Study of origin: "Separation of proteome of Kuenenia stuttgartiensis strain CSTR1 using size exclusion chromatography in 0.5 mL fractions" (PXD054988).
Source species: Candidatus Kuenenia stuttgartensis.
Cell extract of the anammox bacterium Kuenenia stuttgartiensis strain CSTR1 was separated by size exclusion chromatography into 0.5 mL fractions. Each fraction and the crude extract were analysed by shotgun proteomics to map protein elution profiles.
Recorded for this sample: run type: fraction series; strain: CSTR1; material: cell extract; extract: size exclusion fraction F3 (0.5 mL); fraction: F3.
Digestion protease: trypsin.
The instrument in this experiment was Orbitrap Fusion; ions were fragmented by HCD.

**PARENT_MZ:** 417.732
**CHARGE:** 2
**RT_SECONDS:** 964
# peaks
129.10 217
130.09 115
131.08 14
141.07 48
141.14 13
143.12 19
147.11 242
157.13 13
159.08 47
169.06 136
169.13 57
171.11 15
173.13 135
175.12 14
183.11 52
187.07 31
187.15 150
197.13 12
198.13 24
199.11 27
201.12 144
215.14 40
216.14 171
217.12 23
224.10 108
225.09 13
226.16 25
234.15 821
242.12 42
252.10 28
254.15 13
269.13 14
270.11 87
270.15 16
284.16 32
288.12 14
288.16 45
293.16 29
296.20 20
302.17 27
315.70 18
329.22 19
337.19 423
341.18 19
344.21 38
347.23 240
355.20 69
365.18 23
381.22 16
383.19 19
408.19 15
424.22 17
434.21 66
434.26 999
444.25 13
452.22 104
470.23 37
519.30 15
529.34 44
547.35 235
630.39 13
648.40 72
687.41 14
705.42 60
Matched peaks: {"y1 +K": 147.11, "y2 +S": 234.15, "y3 +L": 347.23, "y4 +S": 434.26, "y5 +L": 547.35, "y6 +T": 648.40, "y7 +G": 705.42, "b2 +EG": 187.07, "b3 +T": 288.12, "y1-H2O": 129.10, "y1-NH3": 130.09, "y2-H2O": 216.14, "y2-NH3": 217.12, "y3-H2O": 329.22, "y5-H2O": 529.34, "y6-H2O": 630.39, "y6-H2O^2": 315.70, "y7-H2O": 687.41, "y7-H2O^2": 344.21, "b2-H2O": 169.06, "b3-H2O": 270.11, "b4-H2O": 383.19, "b5-H2O": 470.23, "a2": 159.08, "internal LS-CO": 173.13, "internal LS-H2O": 183.11, "internal TL-CO": 187.15, "internal TL-H2O": 197.13, "internal LS": 201.12, "internal TL": 215.14, "internal SLS-H2O": 270.15, "internal TLS-H2O": 284.16, "internal SLS": 288.16, "internal TLS": 302.17}
Candidate peptides:
1) EGTLSLSK (0.99)
Modified residues: none; Theoretical neutral mass: 833.4494 Da; Intensity explained: 77%; Bond coverage: 7 of 7; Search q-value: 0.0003; Neutral mass: 833.449 Da